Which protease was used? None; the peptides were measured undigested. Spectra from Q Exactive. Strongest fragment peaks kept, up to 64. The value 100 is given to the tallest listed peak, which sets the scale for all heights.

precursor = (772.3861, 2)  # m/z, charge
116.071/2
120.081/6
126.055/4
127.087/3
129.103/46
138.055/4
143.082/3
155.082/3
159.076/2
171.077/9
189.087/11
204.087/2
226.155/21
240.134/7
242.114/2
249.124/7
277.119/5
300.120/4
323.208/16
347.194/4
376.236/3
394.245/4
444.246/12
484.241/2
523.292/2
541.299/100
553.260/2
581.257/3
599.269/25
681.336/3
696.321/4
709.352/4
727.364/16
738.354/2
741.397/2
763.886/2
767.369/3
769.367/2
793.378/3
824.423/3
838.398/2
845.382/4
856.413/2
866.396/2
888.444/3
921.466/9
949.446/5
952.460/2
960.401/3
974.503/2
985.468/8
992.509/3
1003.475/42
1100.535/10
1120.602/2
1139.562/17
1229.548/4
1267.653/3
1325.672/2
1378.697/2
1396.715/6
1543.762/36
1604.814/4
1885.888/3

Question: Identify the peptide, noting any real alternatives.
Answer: FEKPKEEDPPKAE - 0.99

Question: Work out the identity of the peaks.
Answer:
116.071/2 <n/a>
120.081/6 <imm F>
126.055/4 <n/a>
127.087/3 <n/a>
129.103/46 <n/a>
138.055/4 <n/a>
143.082/3 <n/a>
155.082/3 <n/a>
159.076/2 <n/a>
171.077/9 <n/a>
189.087/11 <n/a>
204.087/2 <n/a>
226.155/21 <int KP>
240.134/7 <n/a>
242.114/2 <n/a>
249.124/7 <a2>
277.119/5 <b2>
300.120/4 <n/a>
323.208/16 <int PPK>
347.194/4 <y3>
376.236/3 <n/a>
394.245/4 <int PPKA>
444.246/12 <y4>
484.241/2 <int PKEE>
523.292/2 <y5-18>
541.299/100 <y5>
553.260/2 <n/a>
581.257/3 <n/a>
599.269/25 <int PKEED>
681.336/3 <n/a>
696.321/4 <int PKEEDP>
709.352/4 <n/a>
727.364/16 <n/a>
738.354/2 <n/a>
741.397/2 <b6-18>
763.886/2 <n/a>
767.369/3 <n/a>
769.367/2 <n/a>
793.378/3 <n/a>
824.423/3 <n/a>
838.398/2 <n/a>
845.382/4 <n/a>
856.413/2 <n/a>
866.396/2 <n/a>
888.444/3 <b7>
921.466/9 <n/a>
949.446/5 <n/a>
952.460/2 <n/a>
960.401/3 <n/a>
974.503/2 <n/a>
985.468/8 <b8-18>
992.509/3 <n/a>
1003.475/42 <b8>
1100.535/10 <b9>
1120.602/2 <n/a>
1139.562/17 <y10>
1229.548/4 <n/a>
1267.653/3 <y11>
1325.672/2 <b11>
1378.697/2 <b12-18>
1396.715/6 <b12>
1543.762/36 <precursor>
1604.814/4 <n/a>
1885.888/3 <n/a>

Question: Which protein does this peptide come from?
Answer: Enamelin (ENAM, Q9NRM1), residues 224 to 236.

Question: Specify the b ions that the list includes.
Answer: b2, b7, b8, b9, b11 and b12.